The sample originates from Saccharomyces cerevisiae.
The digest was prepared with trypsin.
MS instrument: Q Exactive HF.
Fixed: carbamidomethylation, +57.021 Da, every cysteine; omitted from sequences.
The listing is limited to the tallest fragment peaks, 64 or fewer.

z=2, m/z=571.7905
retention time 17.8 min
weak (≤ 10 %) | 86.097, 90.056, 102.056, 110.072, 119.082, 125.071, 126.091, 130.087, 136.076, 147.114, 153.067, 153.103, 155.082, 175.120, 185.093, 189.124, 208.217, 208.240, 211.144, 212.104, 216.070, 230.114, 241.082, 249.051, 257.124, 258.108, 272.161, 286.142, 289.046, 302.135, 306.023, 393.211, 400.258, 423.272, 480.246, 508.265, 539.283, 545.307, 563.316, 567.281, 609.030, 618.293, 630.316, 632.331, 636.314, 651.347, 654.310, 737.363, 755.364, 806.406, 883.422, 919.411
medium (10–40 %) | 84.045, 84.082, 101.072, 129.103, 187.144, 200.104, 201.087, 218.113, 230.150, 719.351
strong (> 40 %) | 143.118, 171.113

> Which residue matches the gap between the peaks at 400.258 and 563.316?
The residue matching the gap of 163.058 is tyrosine (Y), residue mass 163.063.

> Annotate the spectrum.
  84.045 Imm-Q-NH3
  84.082 Imm-K-NH3
  90.056 y(1)
  101.072 Imm-Q
  136.076 Imm-Y
  143.118 a(2)
  153.103 b(2)-H2O
  171.113 b(2)
  200.104 y(2)-H2O
  201.087 y(2)-NH3
  212.104 internal TQ-H2O
  218.113 y(2)
  230.114 internal TQ
  230.150 internal TK
  272.161 b(3)
  302.135 y(3)-NH3
  393.211 internal TKY
  400.258 b(4)
  480.246 internal TKYS
  545.307 b(5)-H2O
  563.316 b(5)
  632.331 b(6)-H2O
  806.406 b(8)-H2O

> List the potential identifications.
  AVTKYSSSTQA: 99%